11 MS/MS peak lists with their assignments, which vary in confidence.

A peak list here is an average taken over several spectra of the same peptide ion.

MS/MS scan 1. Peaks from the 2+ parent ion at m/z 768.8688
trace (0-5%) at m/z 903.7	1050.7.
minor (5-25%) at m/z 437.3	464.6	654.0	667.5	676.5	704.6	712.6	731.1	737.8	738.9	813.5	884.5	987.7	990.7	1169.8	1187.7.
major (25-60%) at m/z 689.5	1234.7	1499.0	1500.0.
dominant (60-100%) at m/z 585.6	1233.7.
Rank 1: FGVPM[Oxidation]GYGGPHAAFL
How sure: 0.60
Marked peaks:
| m/z | ion |
|---|---|
| 585.6 | b(12)-H2O 2+ |
| 712.6 | y(7) |
| 1169.8 | b(12)-H2O |
| 1187.7 | b(12) |
| 1233.7 | y(12) |
| 1234.7 | y(12) 13C |

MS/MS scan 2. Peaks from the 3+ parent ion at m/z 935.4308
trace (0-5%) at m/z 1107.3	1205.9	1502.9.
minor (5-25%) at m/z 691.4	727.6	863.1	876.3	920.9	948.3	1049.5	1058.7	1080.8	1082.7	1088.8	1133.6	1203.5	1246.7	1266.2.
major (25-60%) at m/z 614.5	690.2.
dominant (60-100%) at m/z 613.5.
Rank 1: unassigned

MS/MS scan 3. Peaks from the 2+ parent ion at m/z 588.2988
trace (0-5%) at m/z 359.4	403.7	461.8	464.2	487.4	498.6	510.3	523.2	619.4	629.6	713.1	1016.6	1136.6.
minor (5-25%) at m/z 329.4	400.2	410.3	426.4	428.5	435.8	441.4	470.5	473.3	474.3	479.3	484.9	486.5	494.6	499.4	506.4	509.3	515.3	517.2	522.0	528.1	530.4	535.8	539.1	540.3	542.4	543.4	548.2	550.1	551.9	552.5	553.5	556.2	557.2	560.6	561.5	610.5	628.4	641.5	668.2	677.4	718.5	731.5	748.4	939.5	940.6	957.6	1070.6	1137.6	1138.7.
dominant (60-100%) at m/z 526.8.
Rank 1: VSAGLAENQSLS
How sure: 0.90
Share of listed intensity explained: 24%; From protein: Photosystem II CP47 reaction center protein (psbB, P56777)
Marked peaks:
| m/z | ion |
|---|---|
| 410.3 | b(5)-H2O |
| 428.5 | b(5) |
| 499.4 | b(6) |
| 530.4 | y(5)-H2O |
| 548.2 | y(5) |
| 628.4 | b(7) |
| 629.6 | b(7) 13C |
| 677.4 | y(6) |
| 731.5 | y(7)-NH3 |
| 748.4 | y(7) |
| 939.5 | b(10)-H2O |
| 957.6 | b(10) |
| 1070.6 | b(11) |

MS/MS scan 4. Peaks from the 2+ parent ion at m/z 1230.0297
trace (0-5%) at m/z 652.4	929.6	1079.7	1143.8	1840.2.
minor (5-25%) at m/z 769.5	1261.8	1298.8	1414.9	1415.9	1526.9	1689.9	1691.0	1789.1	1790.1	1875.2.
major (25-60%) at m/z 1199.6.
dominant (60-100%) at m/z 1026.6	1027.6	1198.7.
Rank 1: IYDYDVYN[Deamidated]DVGDPDNDPELAR
How sure: 0.60
Lower-ranked matches: IYDYDVYNDVGDPDN[Deamidated]DPELAR (prob. 0.30)
Positional isomers that this scan does not fully resolve.
From protein: Lipoxygenase 2, chloroplastic (LOX2, P38418)
Marked peaks for the first candidate:
| m/z | ion |
|---|---|
| 652.4 | b(5)-H2O |
| 769.5 | b(6) |
| 929.6 | y(8) |
| 1026.6 | y(9) |
| 1027.6 | y(9) 13C |
| 1198.7 | y(11) |
| 1199.6 | y(11) 13C |
| 1261.8 | b(10) |
| 1691.0 | y(15) |
| 1875.2 | b(16) |

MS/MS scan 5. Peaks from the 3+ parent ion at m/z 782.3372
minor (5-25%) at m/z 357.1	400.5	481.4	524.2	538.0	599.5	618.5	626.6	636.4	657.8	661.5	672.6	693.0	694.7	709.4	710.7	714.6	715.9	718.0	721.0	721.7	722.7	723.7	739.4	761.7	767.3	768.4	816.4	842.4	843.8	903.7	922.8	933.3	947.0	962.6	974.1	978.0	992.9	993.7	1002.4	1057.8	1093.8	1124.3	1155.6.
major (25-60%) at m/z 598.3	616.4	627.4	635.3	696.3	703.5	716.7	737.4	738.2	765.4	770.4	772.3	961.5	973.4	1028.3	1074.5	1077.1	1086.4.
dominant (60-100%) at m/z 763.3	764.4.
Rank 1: [Dimethyl]-IGIWQYGDIES[Phospho]DDEDTGPAR
How sure: 0.70
Lower-ranked matches: [Dimethyl]-IGIWQYGDIESDDEDT[Phospho]GPAR (prob. 0.20)
Positional isomers that this scan does not fully resolve.
From protein: Ribonuclease TUDOR 1 (TSN1, Q8VZG7)
Marked peaks for the first candidate:
| m/z | ion |
|---|---|
| 400.5 | y(4) |
| 616.4 | y(6) |
| 626.6 | b(5) |
| 693.0 | y(12) 2+ |
| 694.7 | b(12)-H3PO4 2+ |
| 816.4 | b(14)-H3PO4 2+ |
| 842.4 | y(8)-H2O |
| 961.5 | b(8) |
| 962.6 | b(8) 13C |
| 973.4 | b(16) 2+ |
| 1077.1 | b(19)-H2O 2+ |

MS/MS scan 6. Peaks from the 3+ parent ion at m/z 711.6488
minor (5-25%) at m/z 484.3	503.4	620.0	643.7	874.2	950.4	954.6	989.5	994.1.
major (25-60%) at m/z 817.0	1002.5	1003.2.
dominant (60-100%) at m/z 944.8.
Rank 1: [Dimethyl]-TSVADGSS[Phospho]PPHSHNIEM[Oxidation]SK[Dimethyl]
How sure: 0.30
Lower-ranked matches: [Dimethyl]-TSVADGS[Phospho]SPPHSHNIEM[Oxidation]SK[Dimethyl] (prob. 0.10); [Dimethyl]-TS[Phospho]VADGSSPPHSHNIEM[Oxidation]SK[Dimethyl] (prob. 0.10)
Positional isomers that this scan does not fully resolve.
Marked peaks for the first candidate:
| m/z | ion |
|---|---|
| 484.3 | b(5)-H2O |
| 874.2 | y(15) 2+ |
| 950.4 | y(17)-NH3 2+ or y(17)-H2O 2+ |
| 989.5 | y(8) |
| 1002.5 | y(18) 2+ |

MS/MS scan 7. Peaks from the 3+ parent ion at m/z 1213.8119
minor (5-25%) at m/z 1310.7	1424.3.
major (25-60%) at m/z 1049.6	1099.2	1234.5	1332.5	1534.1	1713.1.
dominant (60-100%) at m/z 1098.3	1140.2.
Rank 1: [Dimethyl]-SVLEDDFEEEEEK[Dimethyl]EEN[Deamidated]EGIADGS[Phospho]EDEMDQR
How sure: 0.25
Lower-ranked matches: [Dimethyl]-S[Phospho]VLEDDFEEEEEK[Dimethyl]EENEGIADGSEDEMDQ[Deamidated]R (prob. 0.20); [Dimethyl]-SVLEDDFEEEEEK[Dimethyl]EENEGIADGS[Phospho]EDEMDQ[Deamidated]R (prob. 0.15)
Positional isomers that this scan does not fully resolve.
Marked peaks for the first candidate:
| m/z | ion |
|---|---|
| 1098.3 | b(18) 2+ |
| 1234.5 | y(11)-H3PO4 |
| 1310.7 | b(23)-H3PO4 2+ |
| 1332.5 | y(11) |
| 1424.3 | b(24) 2+ |
| 1713.1 | y(28) 2+ |

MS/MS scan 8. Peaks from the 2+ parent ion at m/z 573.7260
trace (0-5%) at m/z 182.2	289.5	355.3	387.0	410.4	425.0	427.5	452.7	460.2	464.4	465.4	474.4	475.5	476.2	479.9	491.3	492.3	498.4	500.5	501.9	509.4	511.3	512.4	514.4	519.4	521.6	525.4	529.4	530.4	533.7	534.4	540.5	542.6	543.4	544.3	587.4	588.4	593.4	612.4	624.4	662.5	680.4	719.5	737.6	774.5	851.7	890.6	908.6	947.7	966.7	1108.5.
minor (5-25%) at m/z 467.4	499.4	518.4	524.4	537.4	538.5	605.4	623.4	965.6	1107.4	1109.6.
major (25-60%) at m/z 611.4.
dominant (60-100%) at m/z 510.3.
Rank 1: SGGGGGYSGGGGGGY
How sure: 0.99
Share of listed intensity explained: 37%; From protein: Glycine-rich RNA-binding protein 8 (RBG8, Q03251)
Marked peaks:
| m/z | ion |
|---|---|
| 182.2 | y(1) |
| 355.3 | b(6)-H2O |
| 410.4 | y(5) |
| 467.4 | y(6) |
| 518.4 | b(7)-H2O |
| 519.4 | b(7)-H2O 13C |
| 524.4 | y(7) |
| 525.4 | y(7) 13C |
| 605.4 | b(8)-H2O |
| 611.4 | y(8) |
| 612.4 | y(8) 13C |
| 623.4 | b(8) |
| 624.4 | b(8) 13C |
| 662.5 | b(9)-H2O |
| 680.4 | b(9) |
| 719.5 | b(10)-H2O |
| 774.5 | y(9) |
| 890.6 | b(13)-H2O |
| 908.6 | b(13) |
| 965.6 | b(14) |
| 966.7 | b(14) 13C |

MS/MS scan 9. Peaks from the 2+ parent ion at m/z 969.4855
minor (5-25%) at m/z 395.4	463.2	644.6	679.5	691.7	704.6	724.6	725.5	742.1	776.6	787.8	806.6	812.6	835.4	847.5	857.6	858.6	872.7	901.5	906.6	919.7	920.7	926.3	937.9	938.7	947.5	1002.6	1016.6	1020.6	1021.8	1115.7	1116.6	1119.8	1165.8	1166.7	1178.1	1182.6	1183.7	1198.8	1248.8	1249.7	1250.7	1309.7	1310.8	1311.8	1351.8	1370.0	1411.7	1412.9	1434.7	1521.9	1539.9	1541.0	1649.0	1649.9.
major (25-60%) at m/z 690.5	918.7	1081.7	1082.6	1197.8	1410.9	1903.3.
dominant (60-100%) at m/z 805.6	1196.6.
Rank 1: VEGLETLDYLDNLMR[Deamidated]R
How sure: 0.95
Share of listed intensity explained: 66%
Marked peaks:
| m/z | ion |
|---|---|
| 463.2 | y(3) |
| 690.5 | y(5) |
| 724.6 | b(7)-H2O |
| 725.5 | b(7)-H2O 13C |
| 805.6 | y(6) |
| 806.6 | y(6) 13C |
| 857.6 | b(8) |
| 858.6 | b(8) 13C |
| 901.5 | y(7)-NH3 |
| 918.7 | y(7) |
| 919.7 | y(7) 13C |
| 1002.6 | b(9)-H2O |
| 1020.6 | b(9) |
| 1021.8 | b(9) 13C |
| 1081.7 | y(8) |
| 1082.6 | y(8) 13C |
| 1115.7 | b(10)-H2O |
| 1196.6 | y(9) |
| 1197.8 | y(9) 13C |
| 1248.8 | b(11) |
| 1249.7 | b(11) 13C |
| 1309.7 | y(10) |
| 1310.8 | y(10) 13C |
| 1410.9 | y(11) |
| 1411.7 | y(11) 13C |
| 1521.9 | y(12)-H2O |
| 1539.9 | y(12) |
| 1541.0 | y(12) 13C |

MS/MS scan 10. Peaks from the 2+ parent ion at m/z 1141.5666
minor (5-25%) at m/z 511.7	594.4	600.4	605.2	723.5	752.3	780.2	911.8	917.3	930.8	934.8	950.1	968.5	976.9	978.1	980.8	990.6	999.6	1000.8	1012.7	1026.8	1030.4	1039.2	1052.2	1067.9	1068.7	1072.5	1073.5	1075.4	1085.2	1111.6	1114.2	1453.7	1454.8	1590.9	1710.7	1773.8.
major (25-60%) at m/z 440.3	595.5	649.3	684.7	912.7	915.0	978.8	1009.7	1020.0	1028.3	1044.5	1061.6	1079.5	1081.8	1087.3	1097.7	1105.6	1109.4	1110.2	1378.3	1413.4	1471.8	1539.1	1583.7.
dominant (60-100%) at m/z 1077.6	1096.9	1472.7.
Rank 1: [Acetyl]-ALVGGVGDVPAN[Deamidated]QNSGEVESLAR
How sure: 0.50
Lower-ranked matches: [Acetyl]-ALVGGVGDVPANQ[Deamidated]NSGEVESLAR (prob. 0.35)
Positional isomers that this scan does not fully resolve.
From protein: Cysteine proteinase inhibitor 6 (CYS6, Q8H0X6)
Marked peaks for the first candidate:
| m/z | ion |
|---|---|
| 440.3 | b(5) |
| 595.5 | y(11) 2+ |
| 978.8 | y(20) 2+ or b(11) |
| 1061.6 | y(10) |
| 1085.2 | y(22) 2+ |
| 1472.7 | y(14) |

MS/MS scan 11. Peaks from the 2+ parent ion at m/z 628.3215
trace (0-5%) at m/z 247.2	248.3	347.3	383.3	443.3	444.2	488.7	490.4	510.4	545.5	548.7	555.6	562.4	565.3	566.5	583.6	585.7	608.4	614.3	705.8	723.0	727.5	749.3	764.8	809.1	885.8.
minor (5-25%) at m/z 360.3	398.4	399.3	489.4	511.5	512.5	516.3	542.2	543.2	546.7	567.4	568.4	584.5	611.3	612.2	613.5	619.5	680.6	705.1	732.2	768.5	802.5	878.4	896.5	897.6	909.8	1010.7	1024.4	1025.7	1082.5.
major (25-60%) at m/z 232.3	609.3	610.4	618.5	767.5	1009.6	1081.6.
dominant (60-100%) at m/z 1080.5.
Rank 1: [Dimethyl]-FALESFWDGK[Dimethyl]
How sure: 0.99
Share of listed intensity explained: 40%
Marked peaks:
| m/z | ion |
|---|---|
| 232.3 | y(2) |
| 247.2 | b(2) |
| 347.3 | y(3) |
| 360.3 | b(3) |
| 489.4 | b(4) |
| 490.4 | b(4) 13C |
| 516.3 | y(4)-NH3 |
| 767.5 | y(6) |
| 768.5 | y(6) 13C |
| 896.5 | y(7) |
| 897.6 | y(7) 13C |
| 1009.6 | y(8) |
| 1010.7 | y(8) 13C |
| 1024.4 | b(8) |
| 1080.5 | y(9) |

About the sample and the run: Sample origin: Arabidopsis thaliana. Fragmentation by CID. Expect fragment mass errors of up to 0.5 m/z.